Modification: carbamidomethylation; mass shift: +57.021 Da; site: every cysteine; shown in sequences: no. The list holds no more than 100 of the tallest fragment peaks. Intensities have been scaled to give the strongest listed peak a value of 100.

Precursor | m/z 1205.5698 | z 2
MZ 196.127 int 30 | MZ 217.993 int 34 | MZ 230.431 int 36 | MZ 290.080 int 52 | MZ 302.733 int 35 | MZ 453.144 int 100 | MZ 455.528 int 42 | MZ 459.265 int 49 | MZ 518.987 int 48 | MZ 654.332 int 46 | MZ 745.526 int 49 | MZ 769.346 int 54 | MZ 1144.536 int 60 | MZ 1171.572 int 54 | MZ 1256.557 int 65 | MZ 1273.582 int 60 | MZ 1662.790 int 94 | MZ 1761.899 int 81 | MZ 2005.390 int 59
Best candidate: CEYPVVYLIEDFIDQNHQK
ID confidence: 0.90
PTMs: only the fixed ones | Calculated monoisotopic mass: 2409.1311 Da | Precursor mass error: -2.5 ppm | Share of listed intensity explained: 37% | Backbone bonds with an ion: 5 of 18 | From protein: CTP synthase (pyrG, A0ABD7CBZ8) | Measured neutral mass: 2409.125 Da | Residues whose order the peaks leave open: C1-E2, P4-I9, D11-D14, Q15-K19
Assignments:
y5 654.332
y9 1144.536
y10 1273.582
b2 290.080
b3 453.144
y10-NH3 1256.557

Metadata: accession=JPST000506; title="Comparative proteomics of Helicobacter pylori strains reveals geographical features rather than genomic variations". The sample: organism: Helicobacter pylori. The digestion used trypsin.